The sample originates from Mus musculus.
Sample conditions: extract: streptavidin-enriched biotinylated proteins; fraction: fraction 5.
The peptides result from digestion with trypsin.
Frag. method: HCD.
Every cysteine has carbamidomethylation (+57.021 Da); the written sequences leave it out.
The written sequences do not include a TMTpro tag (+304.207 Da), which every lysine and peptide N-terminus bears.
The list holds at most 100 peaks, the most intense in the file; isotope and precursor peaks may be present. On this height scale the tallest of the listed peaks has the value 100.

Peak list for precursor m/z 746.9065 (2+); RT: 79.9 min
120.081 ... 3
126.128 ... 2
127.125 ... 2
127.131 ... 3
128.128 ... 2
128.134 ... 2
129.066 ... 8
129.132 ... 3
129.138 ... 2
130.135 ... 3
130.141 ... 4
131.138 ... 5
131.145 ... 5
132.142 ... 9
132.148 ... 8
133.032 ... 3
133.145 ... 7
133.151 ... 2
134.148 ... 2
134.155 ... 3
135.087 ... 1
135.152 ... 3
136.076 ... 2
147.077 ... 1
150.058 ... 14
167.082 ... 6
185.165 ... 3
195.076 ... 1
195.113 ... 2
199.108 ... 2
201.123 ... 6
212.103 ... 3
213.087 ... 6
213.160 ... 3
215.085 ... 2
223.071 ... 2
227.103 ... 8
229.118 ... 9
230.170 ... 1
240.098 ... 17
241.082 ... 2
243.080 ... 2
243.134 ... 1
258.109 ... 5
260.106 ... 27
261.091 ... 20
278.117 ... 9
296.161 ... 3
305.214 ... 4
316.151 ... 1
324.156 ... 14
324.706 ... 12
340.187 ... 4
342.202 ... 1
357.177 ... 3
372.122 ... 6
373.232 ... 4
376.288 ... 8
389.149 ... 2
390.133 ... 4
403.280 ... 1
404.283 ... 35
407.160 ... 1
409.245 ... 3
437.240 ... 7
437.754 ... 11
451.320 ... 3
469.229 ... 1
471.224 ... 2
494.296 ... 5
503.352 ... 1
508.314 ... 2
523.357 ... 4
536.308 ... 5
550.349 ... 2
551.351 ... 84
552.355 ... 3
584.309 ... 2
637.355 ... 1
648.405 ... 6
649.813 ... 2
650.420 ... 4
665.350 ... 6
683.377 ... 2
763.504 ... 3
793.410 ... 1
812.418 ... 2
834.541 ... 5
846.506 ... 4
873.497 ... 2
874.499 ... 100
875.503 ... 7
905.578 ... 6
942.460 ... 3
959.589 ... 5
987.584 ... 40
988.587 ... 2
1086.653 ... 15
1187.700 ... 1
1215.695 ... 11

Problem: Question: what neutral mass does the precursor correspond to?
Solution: It is 1491.798 Da, since (m/z − 1.00728) × 2 gives that value.

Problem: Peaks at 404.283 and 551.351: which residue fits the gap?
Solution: Here the gap is 147.068, a match for phenylalanine (F) with its residue mass of 147.068.

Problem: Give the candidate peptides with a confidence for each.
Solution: VFPPEIVEQM [almost certain, 99%]

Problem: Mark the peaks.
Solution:
- imm(F), 120.081
- reporter ion, 126.128
- reporter ion, 127.125
- reporter ion, 127.131
- reporter ion, 128.128
- reporter ion, 128.134
- reporter ion, 129.132
- reporter ion, 129.138
- reporter ion, 130.135
- reporter ion, 130.141
- reporter ion, 131.138
- reporter ion, 131.145
- reporter ion, 132.142
- reporter ion, 132.148
- reporter ion, 133.145
- reporter ion, 133.151
- reporter ion, 134.148
- reporter ion, 134.155
- reporter ion, 135.152
- y1+, 150.058
- int. IV-CO, 185.165
- int. PP, 195.113
- int. PE-CO, 199.108
- int. VE-CO, 201.123
- int. IV, 213.160
- int. PE, 227.103
- int. VE, 229.118
- int. EQ-H2O, 240.098
- int. EI, 243.134
- int. EQ, 258.109
- y2-H2O+, 260.106
- y2-NH3+, 261.091
- y2+, 278.117
- cleaved tag, 305.214
- int. PPE, 324.156
- int. PEI, 340.187
- int. EIV, 342.202
- int. VEQ, 357.177
- a1+, 376.288
- y3-H2O+, 389.149
- y3-NH3+, 390.133
- b1+, 404.283
- y3+, 407.160
- int. PPEI, 437.240
- int. FPPE, 471.224
- a2+, 523.357
- int. PPEIV, 536.308
- b2+, 551.351
- b2+ isotope, 552.355
- b3+, 648.405
- int. PPEIVE, 665.350
- a5+, 846.506
- b5+, 874.499
- b5+ isotope, 875.503
- y8+, 942.460
- a6+, 959.589
- b6+, 987.584
- b6+ isotope, 988.587
- b7+, 1086.653
- a8+, 1187.700
- b8+, 1215.695

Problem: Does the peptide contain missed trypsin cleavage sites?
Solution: Zero.